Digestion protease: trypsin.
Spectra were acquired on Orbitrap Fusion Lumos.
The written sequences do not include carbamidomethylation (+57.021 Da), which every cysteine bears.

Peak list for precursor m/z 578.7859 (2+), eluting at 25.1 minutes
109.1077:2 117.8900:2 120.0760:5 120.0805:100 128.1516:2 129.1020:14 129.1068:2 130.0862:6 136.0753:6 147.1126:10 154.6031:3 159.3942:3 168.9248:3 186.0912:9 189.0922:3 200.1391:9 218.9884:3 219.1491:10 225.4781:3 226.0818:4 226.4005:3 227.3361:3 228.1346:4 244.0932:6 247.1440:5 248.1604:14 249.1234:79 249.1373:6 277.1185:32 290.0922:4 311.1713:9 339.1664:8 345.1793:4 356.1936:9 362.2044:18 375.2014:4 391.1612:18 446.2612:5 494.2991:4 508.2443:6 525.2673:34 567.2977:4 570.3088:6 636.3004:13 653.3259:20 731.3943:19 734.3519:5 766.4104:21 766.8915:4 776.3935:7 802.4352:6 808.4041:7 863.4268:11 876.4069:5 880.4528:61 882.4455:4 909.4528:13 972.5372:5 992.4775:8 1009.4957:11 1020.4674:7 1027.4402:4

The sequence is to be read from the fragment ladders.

The precursor at m/z 578.7859, charge 2+, has a neutral mass of 1155.557 Da.

Start at 19.018 (water plus a proton) and follow the y series from the C-terminus:
y1 147.1126: +128.0948 = K
y2 248.1604: +101.0478 = T
y3 362.2044: +114.0440 = N
y4 525.2673: +163.0629 = Y
y5 653.3259: +128.0586 = Q
y6 766.4104: +113.0845 = L/I
y7 880.4528: +114.0424 = N
y8 1009.4957: +129.0429 = E
Final y -> MH+: 147.07 = F

b ladder, starting at 1.007 for a proton, read from the N-terminus:
b2 277.1185: +276.1112 = perhaps E + F (order unknown)
b3 391.1612: +114.0427 = N

Peptide matched to the spectrum: FENLQYNTK, computed mass 1155.556 Da. Caveat: nothing in these steps tells L from I.

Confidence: high
Marked peaks: 147.1126 y1+ | 248.1604 y2+ | 362.2044 y3+ | 525.2673 y4+ | 653.3259 y5+ | 766.4104 y6+ | 880.4528 y7+ | 1009.4957 y8+ | 277.1185 b2+ | 391.1612 b3+ | 129.1020 y1-H2O+ | 130.0862 y1-NH3+ | 345.1793 y3-NH3+ | 508.2443 y4-NH3+ | 636.3004 y5-NH3+ | 863.4268 y7-NH3+ | 992.4775 y8-NH3+ | 249.1234 a2+ | 200.1391 internal NL-CO | 226.0818 internal EN-H2O | 228.1346 internal NL | 244.0932 internal EN | 356.1936 internal NLQ | 120.0805 Imm-F | 136.0753 Imm-Y